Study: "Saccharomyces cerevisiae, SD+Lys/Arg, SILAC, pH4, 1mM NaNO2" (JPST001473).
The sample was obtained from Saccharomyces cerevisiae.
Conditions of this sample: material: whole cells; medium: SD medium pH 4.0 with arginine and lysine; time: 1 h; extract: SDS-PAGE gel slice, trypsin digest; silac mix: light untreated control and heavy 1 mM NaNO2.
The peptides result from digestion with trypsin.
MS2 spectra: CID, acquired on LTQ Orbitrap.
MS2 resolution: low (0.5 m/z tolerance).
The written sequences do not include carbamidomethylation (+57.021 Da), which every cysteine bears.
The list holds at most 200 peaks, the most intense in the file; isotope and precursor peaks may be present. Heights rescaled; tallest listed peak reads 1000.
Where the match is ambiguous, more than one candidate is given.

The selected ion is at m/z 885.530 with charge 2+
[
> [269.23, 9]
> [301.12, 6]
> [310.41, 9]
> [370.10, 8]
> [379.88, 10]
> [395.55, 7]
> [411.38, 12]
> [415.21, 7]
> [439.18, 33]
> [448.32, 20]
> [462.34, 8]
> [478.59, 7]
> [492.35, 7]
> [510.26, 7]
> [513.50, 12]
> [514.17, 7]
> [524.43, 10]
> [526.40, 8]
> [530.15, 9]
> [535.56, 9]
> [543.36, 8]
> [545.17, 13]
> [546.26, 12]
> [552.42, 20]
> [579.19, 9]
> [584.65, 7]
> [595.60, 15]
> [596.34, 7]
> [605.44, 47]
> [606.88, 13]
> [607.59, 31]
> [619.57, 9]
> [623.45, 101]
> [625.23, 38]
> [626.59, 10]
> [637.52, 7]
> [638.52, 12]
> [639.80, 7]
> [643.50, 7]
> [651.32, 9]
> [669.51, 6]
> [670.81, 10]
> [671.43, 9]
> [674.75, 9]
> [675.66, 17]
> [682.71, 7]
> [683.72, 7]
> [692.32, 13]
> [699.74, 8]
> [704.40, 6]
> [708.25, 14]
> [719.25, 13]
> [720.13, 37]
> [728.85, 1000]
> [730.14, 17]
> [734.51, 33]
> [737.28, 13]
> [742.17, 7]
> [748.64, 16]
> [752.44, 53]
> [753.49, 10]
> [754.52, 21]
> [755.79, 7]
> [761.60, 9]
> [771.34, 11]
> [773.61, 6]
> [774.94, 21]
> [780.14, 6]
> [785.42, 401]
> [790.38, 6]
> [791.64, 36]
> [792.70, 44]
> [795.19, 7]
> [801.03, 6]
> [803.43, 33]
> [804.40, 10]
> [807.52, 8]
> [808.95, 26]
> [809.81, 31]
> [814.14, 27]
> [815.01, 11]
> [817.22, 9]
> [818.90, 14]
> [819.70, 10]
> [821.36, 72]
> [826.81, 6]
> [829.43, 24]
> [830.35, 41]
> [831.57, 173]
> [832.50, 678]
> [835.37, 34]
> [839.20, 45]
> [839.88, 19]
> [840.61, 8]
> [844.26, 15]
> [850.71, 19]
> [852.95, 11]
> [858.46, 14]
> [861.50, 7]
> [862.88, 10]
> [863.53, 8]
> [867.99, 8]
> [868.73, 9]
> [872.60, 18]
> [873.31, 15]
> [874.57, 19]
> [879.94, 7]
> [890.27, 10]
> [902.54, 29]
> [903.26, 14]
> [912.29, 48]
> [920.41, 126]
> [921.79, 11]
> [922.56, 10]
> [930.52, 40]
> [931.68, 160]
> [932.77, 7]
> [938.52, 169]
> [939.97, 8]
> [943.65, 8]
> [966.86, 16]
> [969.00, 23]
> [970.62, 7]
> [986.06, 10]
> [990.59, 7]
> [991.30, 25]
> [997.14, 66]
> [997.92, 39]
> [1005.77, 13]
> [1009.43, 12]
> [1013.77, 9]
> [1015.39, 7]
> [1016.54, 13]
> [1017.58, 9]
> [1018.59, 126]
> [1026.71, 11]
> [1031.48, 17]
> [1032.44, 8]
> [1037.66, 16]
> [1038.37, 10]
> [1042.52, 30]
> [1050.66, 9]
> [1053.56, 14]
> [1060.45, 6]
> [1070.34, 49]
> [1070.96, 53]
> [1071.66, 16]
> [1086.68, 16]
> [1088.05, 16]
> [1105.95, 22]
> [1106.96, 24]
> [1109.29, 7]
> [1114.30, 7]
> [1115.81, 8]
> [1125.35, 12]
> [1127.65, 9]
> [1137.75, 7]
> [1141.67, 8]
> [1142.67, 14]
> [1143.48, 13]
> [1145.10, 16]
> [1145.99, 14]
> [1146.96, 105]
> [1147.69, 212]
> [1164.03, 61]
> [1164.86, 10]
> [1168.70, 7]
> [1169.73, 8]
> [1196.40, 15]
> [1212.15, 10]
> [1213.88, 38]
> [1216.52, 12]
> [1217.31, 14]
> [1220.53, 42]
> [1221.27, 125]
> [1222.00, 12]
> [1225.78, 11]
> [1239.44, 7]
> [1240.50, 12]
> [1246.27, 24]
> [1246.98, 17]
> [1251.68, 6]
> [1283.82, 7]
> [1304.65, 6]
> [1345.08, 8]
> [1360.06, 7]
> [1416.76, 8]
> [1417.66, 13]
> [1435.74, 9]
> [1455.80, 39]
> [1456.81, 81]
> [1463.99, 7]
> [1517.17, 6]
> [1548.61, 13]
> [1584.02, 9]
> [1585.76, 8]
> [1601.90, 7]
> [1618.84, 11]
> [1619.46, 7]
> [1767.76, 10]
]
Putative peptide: TVLPLVESVPEASILAK(+4.03) [99%]
Elemental formula: C81H136[2H]4N18O25; Calculated mass: 1769.0488 Da; Intensity explained: 51%; Bond coverage: 6 of 16; Protein match: Sulfite reductase [NADPH] flavoprotein component (MET10, P39692); Observed mass: 1769.045 Da; Stretches of unproven order: T1-V2, P4-V6, P10-K17
Matched peaks:
832.50 y8
931.68 y9 +V
1018.59 y10 +S
1147.69 y11 +E
1456.81 y14 +PLV
728.85 y14^2
785.42 y15^2 +L
623.45 b6
752.44 b7 +E
938.52 b9 +SV
605.44 b6-H2O
734.51 b7-H2O
821.36 b8-H2O
920.41 b9-H2O
753.49 b7 13C
932.77 y9 13C